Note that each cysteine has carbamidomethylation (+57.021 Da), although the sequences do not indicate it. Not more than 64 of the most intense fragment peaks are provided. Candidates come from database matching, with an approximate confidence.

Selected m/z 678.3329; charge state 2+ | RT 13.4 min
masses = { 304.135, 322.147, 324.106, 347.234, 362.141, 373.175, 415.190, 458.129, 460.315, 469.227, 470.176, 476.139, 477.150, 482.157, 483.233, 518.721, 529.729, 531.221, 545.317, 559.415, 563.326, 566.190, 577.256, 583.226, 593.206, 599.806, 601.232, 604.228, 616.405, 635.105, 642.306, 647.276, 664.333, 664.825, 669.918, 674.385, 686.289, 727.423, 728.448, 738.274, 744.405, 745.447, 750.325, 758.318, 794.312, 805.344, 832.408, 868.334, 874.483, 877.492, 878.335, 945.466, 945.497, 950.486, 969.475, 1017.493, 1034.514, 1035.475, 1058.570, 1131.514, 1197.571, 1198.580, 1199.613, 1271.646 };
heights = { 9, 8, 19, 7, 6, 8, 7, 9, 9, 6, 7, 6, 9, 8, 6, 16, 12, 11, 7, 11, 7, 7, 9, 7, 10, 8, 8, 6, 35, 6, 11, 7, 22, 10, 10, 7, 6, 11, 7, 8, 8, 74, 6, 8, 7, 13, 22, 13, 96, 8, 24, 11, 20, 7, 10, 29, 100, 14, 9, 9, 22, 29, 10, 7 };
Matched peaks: y9 at 1034.514, y8 at 874.483, y7 at 745.447, y6 at 616.405, y9-NH3 at 1017.493, y10 13C at 1198.580, b8-H2O at 878.335, y10 at 1197.571, y7-H2O at 727.423, b5-H2O at 593.206, y4 at 460.315, y3 at 347.234
Hits: {"SAYCEEGVLSIK": "almost certain, 99%"}
Molecular formula: C58H94N14O21S; Calculated monoisotopic mass: 1354.6439 Da; Share of listed intensity explained: 47%; Backbone bonds with an ion: 7 of 11; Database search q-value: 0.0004; Order taken from the database: S1-A2, G7-V8, S10-K12

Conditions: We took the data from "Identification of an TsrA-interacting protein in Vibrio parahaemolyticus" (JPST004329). Experimental condition: organism: Vibrio parahaemolyticus; strain: RIMD2210633. Proteins were cut into peptides with trypsin.